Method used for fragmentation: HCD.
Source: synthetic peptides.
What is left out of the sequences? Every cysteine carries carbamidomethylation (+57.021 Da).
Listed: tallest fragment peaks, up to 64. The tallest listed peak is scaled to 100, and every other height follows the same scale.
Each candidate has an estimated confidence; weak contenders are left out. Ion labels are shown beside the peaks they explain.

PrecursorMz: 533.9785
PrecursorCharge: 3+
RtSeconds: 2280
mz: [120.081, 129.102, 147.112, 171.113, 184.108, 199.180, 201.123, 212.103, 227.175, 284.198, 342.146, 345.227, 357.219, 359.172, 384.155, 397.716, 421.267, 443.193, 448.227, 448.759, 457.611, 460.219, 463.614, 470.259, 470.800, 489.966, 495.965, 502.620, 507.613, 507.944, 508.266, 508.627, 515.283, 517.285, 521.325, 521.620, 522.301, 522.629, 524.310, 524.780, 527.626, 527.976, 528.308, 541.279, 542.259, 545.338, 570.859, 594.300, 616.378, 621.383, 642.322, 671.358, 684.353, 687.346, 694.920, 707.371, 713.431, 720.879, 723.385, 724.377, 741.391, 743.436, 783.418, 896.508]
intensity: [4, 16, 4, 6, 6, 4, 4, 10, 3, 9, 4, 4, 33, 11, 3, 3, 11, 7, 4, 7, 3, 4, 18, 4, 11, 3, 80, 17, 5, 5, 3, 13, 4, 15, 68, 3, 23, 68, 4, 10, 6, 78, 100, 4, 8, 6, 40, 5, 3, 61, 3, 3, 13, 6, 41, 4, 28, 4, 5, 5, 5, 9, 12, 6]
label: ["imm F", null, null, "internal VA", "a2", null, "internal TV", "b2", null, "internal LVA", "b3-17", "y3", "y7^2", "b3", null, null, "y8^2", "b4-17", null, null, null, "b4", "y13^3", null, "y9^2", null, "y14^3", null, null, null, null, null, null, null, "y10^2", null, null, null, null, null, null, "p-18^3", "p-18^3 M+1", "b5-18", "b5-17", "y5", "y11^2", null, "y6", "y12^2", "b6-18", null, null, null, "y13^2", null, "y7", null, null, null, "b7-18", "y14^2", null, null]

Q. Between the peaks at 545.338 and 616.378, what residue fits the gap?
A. The peaks are 71.040 apart, matching alanine (A) with residue mass 71.037.

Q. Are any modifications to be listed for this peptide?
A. Modifications to report: none.

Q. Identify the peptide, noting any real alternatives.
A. {"NPFTVTVKPASLVAR": 0.99}